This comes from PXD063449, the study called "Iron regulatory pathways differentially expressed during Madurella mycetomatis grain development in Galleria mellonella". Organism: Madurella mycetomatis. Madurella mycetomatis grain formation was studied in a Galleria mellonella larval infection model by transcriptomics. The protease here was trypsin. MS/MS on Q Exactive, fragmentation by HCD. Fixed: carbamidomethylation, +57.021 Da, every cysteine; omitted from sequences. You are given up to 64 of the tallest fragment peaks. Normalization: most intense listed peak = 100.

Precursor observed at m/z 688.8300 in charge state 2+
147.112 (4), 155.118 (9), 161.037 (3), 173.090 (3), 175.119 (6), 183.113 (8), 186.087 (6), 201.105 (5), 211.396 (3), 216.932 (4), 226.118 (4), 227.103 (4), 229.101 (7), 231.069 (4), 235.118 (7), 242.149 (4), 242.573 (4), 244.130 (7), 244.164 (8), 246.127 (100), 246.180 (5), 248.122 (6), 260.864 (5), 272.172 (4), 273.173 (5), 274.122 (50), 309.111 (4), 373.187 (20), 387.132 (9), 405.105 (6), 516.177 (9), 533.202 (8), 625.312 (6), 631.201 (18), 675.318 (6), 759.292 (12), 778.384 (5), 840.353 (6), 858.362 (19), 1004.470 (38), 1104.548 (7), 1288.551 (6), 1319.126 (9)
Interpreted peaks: 147.11 -> y1, 246.18 -> y2, 1004.47 -> y8, 274.12 -> b2, 373.19 -> b3, 246.13 -> a2, 227.10 -> internal PE, 244.13 -> internal DK, 387.13 -> internal PEC, 405.11 -> internal CED, 516.18 -> internal PECE, 533.20 -> internal CEDK, 631.20 -> internal PECED, 759.29 -> internal PECEDK
Top hit: CLVPECEDKVK
Conf.: 99%
Alternatives: -
PTMs: only the fixed ones; Theoretical neutral mass: 1375.6476 Da; Error: -1.5 ppm; Intensity explained: 63%; Bonds covered: 4 of 10; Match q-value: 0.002; Taxon: Madurella mycetomatis; Precursor neutral mass: 1375.645 Da; Stretches of unproven order: C1-L2, P4-K9